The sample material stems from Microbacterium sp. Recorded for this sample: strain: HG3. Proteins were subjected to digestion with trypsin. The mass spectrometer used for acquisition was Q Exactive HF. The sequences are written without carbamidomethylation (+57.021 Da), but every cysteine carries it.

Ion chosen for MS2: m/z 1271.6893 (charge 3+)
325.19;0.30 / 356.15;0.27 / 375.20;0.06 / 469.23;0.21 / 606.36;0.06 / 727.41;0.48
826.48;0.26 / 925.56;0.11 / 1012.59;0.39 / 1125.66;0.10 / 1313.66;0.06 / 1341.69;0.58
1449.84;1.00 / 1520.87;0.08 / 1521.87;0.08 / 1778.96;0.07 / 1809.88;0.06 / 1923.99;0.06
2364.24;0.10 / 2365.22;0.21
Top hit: RDWLLESGAELAPEELIIADAAPVQISVVPAAIAER (0.90)
PTMs: none | Calculated mass: 3812.0360 Da | Bond coverage: 10 of 35 | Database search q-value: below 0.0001 | Measured neutral mass: 3812.046 Da
Ion assignments: 325.19 (int(PVQ)); 356.15 (int(PEE)); 375.20 (y3); 469.23 (int(PEEL)); 727.41 (y7); 826.48 (y8); 925.56 (y9); 1012.59 (y10); 1125.66 (y11); 1341.69 (b12); 1449.84 (y14); 1520.87 (y15); 1521.87 (y15 isotope); 1809.88 (b16); 2364.24 (b22)